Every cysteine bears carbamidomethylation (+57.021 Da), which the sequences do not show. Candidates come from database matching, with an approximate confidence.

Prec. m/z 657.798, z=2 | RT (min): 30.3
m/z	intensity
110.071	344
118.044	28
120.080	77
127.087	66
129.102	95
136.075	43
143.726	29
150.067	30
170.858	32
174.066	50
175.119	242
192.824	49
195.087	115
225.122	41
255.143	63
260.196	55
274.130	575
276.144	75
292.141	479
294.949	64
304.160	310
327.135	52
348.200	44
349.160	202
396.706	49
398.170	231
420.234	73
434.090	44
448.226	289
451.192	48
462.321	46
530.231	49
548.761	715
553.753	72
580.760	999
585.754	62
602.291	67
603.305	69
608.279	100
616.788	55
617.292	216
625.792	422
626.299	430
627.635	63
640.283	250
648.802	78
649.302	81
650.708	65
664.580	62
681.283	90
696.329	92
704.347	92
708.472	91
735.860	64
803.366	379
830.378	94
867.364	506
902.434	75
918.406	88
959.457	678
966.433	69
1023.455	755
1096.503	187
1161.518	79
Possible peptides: {"GPHGVWTM(ox)EER": "99%"}
Elemental formula: C56H83N17O18S | Calculated mass: 1313.5823 Da | Share of listed intensity explained: 63% | Taxon: Homo sapiens | Observed mass: 1313.581 Da | Order taken from the database: G1-P2, T7-E9
Peaks accounted for: {"y9^2": 580.760, "y8": 1023.455, "y9-64^2": 548.761, "y8-64": 959.457, "b3-18": 274.130, "y6": 867.364, "b3": 292.141, "y6-64": 803.366, "Imm-H": 110.071, "y2": 304.160, "b5": 448.226, "y1": 175.119, "b4": 349.160, "internal-HG": 195.087, "y5": 681.283, "y7-64": 902.434, "a5": 420.234, "y7": 966.433, "a2": 127.087}

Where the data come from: Species of origin: Homo sapiens. The enzyme used for digestion was trypsin. MS2 fragmentation method: HCD.